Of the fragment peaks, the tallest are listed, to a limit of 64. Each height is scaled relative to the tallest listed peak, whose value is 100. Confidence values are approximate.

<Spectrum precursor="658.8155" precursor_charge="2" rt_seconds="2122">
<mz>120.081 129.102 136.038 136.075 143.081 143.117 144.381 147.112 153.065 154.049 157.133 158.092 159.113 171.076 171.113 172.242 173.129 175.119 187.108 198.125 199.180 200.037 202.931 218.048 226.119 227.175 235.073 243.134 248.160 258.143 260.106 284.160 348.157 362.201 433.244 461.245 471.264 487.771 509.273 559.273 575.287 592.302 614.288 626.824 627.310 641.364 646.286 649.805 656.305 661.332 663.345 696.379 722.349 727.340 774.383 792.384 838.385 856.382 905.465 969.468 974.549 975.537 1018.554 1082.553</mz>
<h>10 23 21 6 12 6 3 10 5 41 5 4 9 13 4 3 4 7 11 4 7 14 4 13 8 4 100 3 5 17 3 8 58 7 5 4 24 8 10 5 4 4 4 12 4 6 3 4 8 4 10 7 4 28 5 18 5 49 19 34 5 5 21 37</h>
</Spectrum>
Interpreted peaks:
y1 +K: 147.112
y2 +T: 248.160
y3 +N: 362.201
y4 +F: 509.273
y5 +M(ox): 656.305
y6 +A: 727.340
y7 +E: 856.382
y8 +L: 969.468
y9 +L: 1082.553
b2 +SM(ox): 235.073
b3 +L: 348.157
b4 +L: 461.245
y1-H2O: 129.102
y6-CH4SO: 663.345
y7-CH4SO: 792.384
y7-H2O: 838.385
y8-CH4SO: 905.465
y9-CH4SO: 1018.554
b2-CH4SO: 171.076
b3-CH4SO: 284.160
a4: 433.244
precursor-H2O²⁺: 649.805
int(LL-CO): 199.180
int(LL): 227.175
int(LE): 243.134
immonium F: 120.081
Ranked matches:
1) SM(ox)LLEAM(ox)FNTK, 0.99
Chemical formula: C56H93N13O19S2
Theoretical neutral mass: 1315.6152 Da
Precursor mass error: +0.9 ppm
Intensity explained: 62%
Protein match: Exportin-2 (xpo-2, Q965V4)
Residues: 88-98
Observed mass: 1315.616 Da
Residues the ladder does not order: S1-M2

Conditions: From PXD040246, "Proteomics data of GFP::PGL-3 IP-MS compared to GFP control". Material from Caenorhabditis elegans was analysed. Sample conditions: material: embryos; treatment: heat stress (26 °C); extract: GFP-Trap immunoprecipitation. The protein sample was treated with trypsin for digestion. Acquisition details: instrument Orbitrap Exploris 480, fragmentation HCD.